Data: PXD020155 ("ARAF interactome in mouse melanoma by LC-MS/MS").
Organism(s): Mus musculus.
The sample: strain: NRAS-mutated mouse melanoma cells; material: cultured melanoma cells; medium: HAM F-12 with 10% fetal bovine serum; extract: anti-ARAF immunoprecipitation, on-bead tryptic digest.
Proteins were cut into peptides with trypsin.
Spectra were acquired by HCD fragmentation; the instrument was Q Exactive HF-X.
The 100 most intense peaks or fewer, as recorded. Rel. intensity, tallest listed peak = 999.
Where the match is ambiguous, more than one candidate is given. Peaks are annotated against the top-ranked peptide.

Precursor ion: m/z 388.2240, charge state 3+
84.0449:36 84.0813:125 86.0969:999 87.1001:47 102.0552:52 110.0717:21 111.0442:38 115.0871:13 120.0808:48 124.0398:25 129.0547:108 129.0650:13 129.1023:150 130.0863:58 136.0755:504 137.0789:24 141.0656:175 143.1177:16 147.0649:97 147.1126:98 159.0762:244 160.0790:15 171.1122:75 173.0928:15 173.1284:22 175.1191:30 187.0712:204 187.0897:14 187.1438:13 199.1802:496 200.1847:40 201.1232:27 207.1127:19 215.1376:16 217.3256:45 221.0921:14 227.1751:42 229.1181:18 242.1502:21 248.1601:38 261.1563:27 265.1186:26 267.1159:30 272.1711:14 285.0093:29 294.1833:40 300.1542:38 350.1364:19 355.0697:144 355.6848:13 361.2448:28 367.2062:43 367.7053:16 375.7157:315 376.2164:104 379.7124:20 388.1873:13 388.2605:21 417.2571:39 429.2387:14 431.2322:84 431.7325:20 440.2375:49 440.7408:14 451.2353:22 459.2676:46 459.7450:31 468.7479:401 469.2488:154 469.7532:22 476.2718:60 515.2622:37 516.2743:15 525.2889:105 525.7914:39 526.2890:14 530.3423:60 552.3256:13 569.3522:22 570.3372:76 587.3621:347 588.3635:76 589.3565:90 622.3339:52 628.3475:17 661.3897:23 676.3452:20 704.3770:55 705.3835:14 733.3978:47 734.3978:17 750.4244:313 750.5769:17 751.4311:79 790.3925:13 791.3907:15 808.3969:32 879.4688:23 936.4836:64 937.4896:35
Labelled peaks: 147.1126 = y1, 261.1563 = y2, 417.2571 = y3, 530.3423 = y4, 587.3621 = y5, 294.1833 = y5(2+), 750.4244 = y6, 375.7157 = y6(2+), 879.4688 = y7, 440.2375 = y7(2+), 936.4836 = y8, 468.7479 = y8(2+), 525.2889 = y9(2+), 227.1751 = b2, 129.1023 = y1-18, 130.0863 = y1-17, 570.3372 = y5-17, 733.3978 = y6-17, 367.2062 = y6-17(2+), 431.2322 = y7-18(2+), 459.7450 = y8-18(2+), 199.1802 = a2, 143.1177 = internal-IG-28, 159.0762 = internal-GE-28, 171.1122 = internal-IG, 187.0712 = internal-GE, 221.0921 = internal-YG, 300.1542 = internal-IGE, 350.1364 = internal-GEY, 84.0449 = E-18 immonium, 84.0813 = K-17 immonium, 86.0969 = L/I immonium, 102.0552 = E immonium, 136.0755 = Y immonium, 87.1001 = L/I immonium isotope, 137.0789 = Y immonium isotope, 160.0790 = internal-GE-28 isotope, 200.1847 = a2 isotope, 367.7053 = y6-17(2+) isotope, 376.2164 = y6(2+) isotope, 431.7325 = y7-18(2+) isotope, 440.7408 = y7(2+) isotope, 469.2488 = y8(2+) isotope, 469.7532 = y8(2+) 2nd isotope, 525.7914 = y9(2+) isotope, 526.2890 = y9(2+) 2nd isotope, 588.3635 = y5 isotope, 734.3978 = y6-17 isotope, 751.4311 = y6 isotope, 937.4896 = y8 isotope
Proposed sequence: LIGEYGLRNK
Assignment confidence: very strong
Competing matches: n/a
Modified residues: none
Molecular formula: C52H87N15O15
Mass error: -0.4 ppm
Matched intensity: 77%
Cleavages seen: 9 of 9
Source protein: Small ribosomal subunit protein uS4 (Rps9, Q6ZWN5)
Residues: 31-40
Protein's organism: Mus musculus
Precursor neutral mass: 1161.650 Da